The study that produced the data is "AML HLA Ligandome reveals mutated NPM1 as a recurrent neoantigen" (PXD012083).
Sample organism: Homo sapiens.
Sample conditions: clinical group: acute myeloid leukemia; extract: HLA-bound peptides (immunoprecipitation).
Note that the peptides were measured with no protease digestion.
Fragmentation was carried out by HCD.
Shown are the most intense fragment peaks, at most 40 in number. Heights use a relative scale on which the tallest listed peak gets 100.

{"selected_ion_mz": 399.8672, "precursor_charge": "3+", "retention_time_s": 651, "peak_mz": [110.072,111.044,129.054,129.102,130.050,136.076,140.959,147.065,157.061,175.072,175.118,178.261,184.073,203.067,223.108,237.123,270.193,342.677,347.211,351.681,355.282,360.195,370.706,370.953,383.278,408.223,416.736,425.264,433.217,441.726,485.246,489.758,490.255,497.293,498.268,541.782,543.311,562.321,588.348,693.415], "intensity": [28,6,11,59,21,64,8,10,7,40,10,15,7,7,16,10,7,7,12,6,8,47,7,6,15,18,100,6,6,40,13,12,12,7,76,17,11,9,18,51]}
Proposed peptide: DSYGGRHHRL
Match probability: 0.99
Other contenders: nothing close
PTMs: none; Formula: C50H76N20O15; Monoisotopic mass: 1196.5799 Da; Precursor error: -0.1 ppm; Intensity explained: 48%; Backbone bonds with an ion: 5 of 9; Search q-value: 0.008; Protein match: Cleavage and polyadenylation specificity factor subunit 1 (CPSF1, Q10570); Protein positions: 673-682; Organism: Homo sapiens; Order not fixed by the main ion series: G4-R6, H8-L10
Annotated peaks:
425.264 → y3
562.321 → y4
416.736 → y7++
498.268 → y8++
541.782 → y9++
203.067 → b2
270.193 → y2-H2O
408.223 → y7-NH3++
489.758 → y8-NH3++
175.072 → a2
110.072 → immonium H
136.076 → immonium Y
490.255 → y8-NH3++ M+1